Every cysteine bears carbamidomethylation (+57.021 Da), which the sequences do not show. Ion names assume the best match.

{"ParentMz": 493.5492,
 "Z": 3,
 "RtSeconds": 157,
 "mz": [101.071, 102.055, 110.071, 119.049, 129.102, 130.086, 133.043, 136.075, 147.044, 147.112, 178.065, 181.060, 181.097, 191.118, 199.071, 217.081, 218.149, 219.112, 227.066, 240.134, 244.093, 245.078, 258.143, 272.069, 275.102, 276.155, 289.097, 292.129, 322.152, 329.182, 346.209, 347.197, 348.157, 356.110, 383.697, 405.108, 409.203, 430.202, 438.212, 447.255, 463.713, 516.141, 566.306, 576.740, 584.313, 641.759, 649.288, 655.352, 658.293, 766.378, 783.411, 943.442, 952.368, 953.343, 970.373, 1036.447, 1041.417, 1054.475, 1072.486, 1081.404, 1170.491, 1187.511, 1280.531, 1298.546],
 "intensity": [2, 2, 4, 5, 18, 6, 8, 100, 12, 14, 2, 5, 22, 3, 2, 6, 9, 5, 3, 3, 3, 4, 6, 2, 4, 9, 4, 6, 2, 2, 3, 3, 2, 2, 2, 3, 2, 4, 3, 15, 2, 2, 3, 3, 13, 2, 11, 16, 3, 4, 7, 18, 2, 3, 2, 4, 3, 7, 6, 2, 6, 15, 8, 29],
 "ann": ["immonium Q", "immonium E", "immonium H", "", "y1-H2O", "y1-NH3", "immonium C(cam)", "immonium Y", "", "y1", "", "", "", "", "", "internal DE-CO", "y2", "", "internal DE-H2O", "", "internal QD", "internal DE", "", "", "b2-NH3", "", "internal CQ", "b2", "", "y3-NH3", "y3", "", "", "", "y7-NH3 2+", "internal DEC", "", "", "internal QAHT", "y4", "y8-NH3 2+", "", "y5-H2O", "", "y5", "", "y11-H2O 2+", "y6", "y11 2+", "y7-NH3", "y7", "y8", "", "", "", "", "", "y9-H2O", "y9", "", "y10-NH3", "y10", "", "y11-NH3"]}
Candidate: YQDECQAHTQAK (99%)
Theoretical neutral mass: 1477.6256 Da
Precursor mass error: +0.1 ppm
Intensity explained: 74%
Bonds covered: 11 of 11
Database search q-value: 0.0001
Residues the ladder does not order: none

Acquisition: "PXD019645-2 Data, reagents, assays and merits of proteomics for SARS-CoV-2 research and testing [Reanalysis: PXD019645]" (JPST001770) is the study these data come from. Digestion of the proteins employed trypsin. Analysis was carried out on Orbitrap Fusion Lumos.